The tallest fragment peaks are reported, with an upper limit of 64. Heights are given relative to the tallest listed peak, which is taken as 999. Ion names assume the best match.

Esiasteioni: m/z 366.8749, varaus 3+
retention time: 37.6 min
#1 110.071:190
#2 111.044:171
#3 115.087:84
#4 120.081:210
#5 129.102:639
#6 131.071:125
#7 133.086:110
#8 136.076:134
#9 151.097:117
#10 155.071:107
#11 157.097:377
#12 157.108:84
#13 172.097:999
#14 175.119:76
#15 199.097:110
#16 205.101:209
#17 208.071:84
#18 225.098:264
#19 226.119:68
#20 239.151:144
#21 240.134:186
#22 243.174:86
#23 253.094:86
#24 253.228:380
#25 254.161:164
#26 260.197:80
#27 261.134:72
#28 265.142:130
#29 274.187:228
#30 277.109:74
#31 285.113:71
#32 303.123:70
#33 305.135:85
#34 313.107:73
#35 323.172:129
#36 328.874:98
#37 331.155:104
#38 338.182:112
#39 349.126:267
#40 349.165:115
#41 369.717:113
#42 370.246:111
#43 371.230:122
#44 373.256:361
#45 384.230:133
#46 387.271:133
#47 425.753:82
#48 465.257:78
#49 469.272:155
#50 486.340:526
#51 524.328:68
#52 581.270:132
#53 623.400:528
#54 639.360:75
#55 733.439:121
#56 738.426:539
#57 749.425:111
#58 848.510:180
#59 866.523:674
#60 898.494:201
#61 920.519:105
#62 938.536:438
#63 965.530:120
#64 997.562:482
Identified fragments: 110.071 imm(H), 205.101 a2, 225.098 DH-28 internal, 253.094 DH internal, 274.187 y2, 369.717 y6^2+, 373.256 y3, 486.340 y4, 623.400 y5, 738.426 y6, 848.510 y7-18, 866.523 y7, 997.562 y8
Ranked matches:
1. TMKDHLVRV: 99%
Formula: C47H83N15O13S
Calculated monoisotopic mass: 1097.6015 Da
Cleavages seen: 7 of 8
Protein: Lipopolysaccharide-responsive and beige-like anchor protein (LRBA, P50851)
Residues: 1887-1895
Organism: Homo sapiens
Order taken from the database: R8-V9

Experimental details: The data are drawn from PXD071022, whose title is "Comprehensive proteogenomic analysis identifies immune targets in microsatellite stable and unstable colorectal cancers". organism=Homo sapiens. Recorded for this sample: material: primary tumor tissue (colon); clinical group: colorectal adenocarcinoma; extract: HLA class I peptides (W6/32 immunoprecipitation). The peptides went into the measurement without being digested by a protease. Instrument | Orbitrap Ascend.